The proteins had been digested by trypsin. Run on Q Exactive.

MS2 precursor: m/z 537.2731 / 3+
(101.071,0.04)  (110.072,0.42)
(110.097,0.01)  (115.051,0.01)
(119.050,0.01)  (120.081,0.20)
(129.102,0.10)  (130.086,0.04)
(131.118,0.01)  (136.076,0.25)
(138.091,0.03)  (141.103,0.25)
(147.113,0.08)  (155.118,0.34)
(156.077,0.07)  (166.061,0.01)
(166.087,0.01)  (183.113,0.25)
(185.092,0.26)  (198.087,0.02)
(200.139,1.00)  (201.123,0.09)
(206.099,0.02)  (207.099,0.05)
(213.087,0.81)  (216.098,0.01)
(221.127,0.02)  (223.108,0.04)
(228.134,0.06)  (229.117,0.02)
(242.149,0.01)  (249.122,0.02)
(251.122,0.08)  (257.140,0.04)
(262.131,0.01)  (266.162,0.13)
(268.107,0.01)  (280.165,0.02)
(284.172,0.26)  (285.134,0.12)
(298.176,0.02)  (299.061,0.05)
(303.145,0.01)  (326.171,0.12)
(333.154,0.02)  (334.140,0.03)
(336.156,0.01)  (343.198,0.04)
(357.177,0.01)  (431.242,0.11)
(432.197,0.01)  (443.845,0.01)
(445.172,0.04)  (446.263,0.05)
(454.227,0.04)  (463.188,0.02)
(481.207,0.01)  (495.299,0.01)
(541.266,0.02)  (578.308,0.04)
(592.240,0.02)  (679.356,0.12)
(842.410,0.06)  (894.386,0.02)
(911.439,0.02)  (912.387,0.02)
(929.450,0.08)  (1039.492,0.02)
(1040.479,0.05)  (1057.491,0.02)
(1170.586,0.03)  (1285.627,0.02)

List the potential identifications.
1. NIPDIQSYTFFHK: 0.99

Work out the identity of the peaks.
147.113: y1 | 284.172: y2 | 431.242: y3 | 578.308: y4 | 679.356: y5 | 842.410: y6 | 929.450: y7 | 1170.586: y9 | 1285.627: y10 | 228.134: b2 | 129.102: y1-H2O | 130.086: y1-NH3 | 266.162: y2-H2O | 911.439: y7-H2O | 1039.492: y8-H2O | 1040.479: y8-NH3 | 200.139: a2 | 185.092: internal-PD-CO | 198.087: internal-QS-H2O | 201.123: internal-DI-CO | 213.087: internal-PD | 216.098: internal-QS | 221.127: internal-TF-CO | 229.117: internal-DI | 242.149: internal-IQ | 249.122: internal-TF | 257.140: internal-FH-CO | 285.134: internal-FH | 326.171: internal-IPD | 357.177: internal-DIQ | 454.227: internal-PDIQ | 541.266: internal-PDIQS | 101.071: imm. Q | 110.072: imm. H | 120.081: imm. F | 136.076: imm. Y

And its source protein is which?
Asparagine synthetase domain-containing protein (FUT82_08570, A0A0B7GPN4, Treponema phagedenis), residues 248 to 260.

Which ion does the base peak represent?
Peak m/z 200.139 -> a2: the first 2 residues (NI), charge 1+, minus CO.